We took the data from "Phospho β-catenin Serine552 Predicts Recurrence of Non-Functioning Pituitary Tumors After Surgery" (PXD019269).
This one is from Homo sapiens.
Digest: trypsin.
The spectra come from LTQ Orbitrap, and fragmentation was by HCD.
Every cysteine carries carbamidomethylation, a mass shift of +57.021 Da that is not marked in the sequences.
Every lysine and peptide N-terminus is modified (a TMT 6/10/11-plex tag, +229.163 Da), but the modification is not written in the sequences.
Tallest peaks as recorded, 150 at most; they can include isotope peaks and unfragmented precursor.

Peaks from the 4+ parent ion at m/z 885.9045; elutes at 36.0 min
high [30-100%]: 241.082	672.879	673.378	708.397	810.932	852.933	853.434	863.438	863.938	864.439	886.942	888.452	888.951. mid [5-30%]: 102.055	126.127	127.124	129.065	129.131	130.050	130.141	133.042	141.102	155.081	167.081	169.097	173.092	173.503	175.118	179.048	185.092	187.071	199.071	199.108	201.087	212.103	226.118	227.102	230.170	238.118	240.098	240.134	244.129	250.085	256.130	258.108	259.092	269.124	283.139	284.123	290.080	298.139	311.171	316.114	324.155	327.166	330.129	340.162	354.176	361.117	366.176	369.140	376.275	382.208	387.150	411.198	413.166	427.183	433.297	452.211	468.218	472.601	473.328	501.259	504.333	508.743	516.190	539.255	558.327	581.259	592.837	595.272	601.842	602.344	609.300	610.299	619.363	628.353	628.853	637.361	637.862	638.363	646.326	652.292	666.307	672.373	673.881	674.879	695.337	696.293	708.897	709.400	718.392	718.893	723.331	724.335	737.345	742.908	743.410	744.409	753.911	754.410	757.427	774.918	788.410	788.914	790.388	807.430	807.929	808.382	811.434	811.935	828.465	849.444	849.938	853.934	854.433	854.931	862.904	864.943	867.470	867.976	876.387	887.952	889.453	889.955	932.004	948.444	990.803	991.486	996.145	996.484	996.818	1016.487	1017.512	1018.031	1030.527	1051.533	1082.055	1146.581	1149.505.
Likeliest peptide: LEEGVASDEEAEEAQPGSGPSPEPEGSPPAHPQ
Estimated probability: 0.60
Observed mass: 3539.589 Da
Fragment annotation: [(102.055, "immonium E"), (126.127, "reporter"), (127.124, "reporter"), (129.065, "y1-H2O"), (129.131, "reporter"), (130.141, "reporter"), (226.118, "y2-H2O"), (227.102, "y2-NH3"), (230.170, "tag ion"), (244.129, "y2"), (508.743, "y10²⁺"), (646.326, "y6"), (757.427, "b5"), (790.388, "y8"), (828.465, "b6"), (862.904, "y18²⁺"), (1016.487, "y10"), (1030.527, "b8")]